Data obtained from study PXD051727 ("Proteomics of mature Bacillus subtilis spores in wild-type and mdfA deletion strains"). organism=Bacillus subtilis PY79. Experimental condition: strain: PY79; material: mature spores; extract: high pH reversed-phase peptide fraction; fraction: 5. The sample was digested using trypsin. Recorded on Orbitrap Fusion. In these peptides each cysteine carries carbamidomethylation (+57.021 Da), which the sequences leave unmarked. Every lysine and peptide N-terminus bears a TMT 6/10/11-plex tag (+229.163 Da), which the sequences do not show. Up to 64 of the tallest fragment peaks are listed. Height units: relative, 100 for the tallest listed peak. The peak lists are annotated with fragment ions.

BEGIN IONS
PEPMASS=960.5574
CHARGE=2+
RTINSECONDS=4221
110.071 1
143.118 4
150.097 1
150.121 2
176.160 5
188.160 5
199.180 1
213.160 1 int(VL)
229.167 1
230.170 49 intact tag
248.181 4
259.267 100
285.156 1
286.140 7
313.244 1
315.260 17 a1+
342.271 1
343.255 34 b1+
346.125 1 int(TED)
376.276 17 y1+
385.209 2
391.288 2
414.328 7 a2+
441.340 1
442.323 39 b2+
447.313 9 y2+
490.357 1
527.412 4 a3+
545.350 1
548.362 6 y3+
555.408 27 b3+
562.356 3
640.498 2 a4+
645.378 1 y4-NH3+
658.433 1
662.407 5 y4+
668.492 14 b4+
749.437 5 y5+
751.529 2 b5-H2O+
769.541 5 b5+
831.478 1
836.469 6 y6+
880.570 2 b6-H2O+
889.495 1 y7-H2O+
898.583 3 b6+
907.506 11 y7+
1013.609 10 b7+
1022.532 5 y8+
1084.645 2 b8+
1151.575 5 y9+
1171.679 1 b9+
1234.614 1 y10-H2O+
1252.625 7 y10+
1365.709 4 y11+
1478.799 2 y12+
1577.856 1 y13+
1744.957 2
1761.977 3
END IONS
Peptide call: LVLLTEDASSNTAK
Confidence: near certain
Error: +1.1 ppm | Explained intensity: 67% | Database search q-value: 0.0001 | Species: Bacillus subtilis | Precursor neutral mass: 1919.100 Da | Residues the ladder does not order: none